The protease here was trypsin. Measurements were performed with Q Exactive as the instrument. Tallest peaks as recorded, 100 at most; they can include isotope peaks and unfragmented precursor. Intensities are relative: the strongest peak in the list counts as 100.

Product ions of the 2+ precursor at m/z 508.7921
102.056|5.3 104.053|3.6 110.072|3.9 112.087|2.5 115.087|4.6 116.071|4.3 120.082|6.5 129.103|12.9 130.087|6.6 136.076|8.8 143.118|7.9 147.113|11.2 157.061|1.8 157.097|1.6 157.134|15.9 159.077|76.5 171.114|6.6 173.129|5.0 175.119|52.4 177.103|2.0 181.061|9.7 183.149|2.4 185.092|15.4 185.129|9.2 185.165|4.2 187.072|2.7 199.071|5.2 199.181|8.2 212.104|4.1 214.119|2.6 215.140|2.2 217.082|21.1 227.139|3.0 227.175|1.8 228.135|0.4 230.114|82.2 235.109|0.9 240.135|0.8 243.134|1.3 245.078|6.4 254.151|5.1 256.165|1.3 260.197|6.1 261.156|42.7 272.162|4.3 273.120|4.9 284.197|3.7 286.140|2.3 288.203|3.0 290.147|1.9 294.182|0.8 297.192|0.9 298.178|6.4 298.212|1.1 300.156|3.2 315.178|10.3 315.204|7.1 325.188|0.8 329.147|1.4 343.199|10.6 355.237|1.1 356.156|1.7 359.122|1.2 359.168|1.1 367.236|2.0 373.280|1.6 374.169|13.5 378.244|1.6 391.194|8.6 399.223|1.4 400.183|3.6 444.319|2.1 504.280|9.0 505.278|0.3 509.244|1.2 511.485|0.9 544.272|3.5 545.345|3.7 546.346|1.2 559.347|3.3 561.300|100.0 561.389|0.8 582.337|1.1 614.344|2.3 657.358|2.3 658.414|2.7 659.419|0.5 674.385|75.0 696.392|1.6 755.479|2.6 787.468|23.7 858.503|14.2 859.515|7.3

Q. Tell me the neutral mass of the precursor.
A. Result 1015.570 Da; calc: (m/z − 1.00728) × 2.

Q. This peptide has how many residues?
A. 10 residues.

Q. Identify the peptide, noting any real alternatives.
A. SAALLGITDR, probability 0.99

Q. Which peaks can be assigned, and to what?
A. 561.300 -> y5+, 230.114 -> b3+, 159.077 -> b2+, 674.385 -> y6+, 175.119 -> y1+, 787.468 -> y7+, 217.082 -> int(TD), 157.134 -> int(AL-CO), 858.503 -> y8+, 374.169 -> y3-NH3+, 343.199 -> b4+, 185.129 -> int(AL), 504.280 -> y4+, 391.194 -> y3+, 199.181 -> int(LL-CO), 143.118 -> int(LG-CO), 315.204 -> a4+, 171.114 -> int(LG), 199.071 -> int(TD-H2O), 254.151 -> int(GIT-H2O), 273.120 -> y2-NH3+, 272.162 -> int(GIT), 212.104 -> b3-H2O+, 284.197 -> int(LLG), 544.272 -> y5-NH3+, 112.087 -> imm. R-NH3, 657.358 -> y6-NH3+, 215.140 -> int(IT), 290.147 -> y2+, 227.175 -> int(LL), 256.165 -> int(AAL), 298.212 -> int(ALL), 355.237 -> int(ALLG), 325.188 -> b4-H2O+
Apparently also in the isolation window: DENVDALIK (2+, m/z 508.77): 147.113 -> y1+, 245.078 -> b2+, 260.197 -> y2+, 359.122 -> b3+, 373.280 -> y3+, 444.319 -> y4+, 559.347 -> y5+, 658.414 -> y6+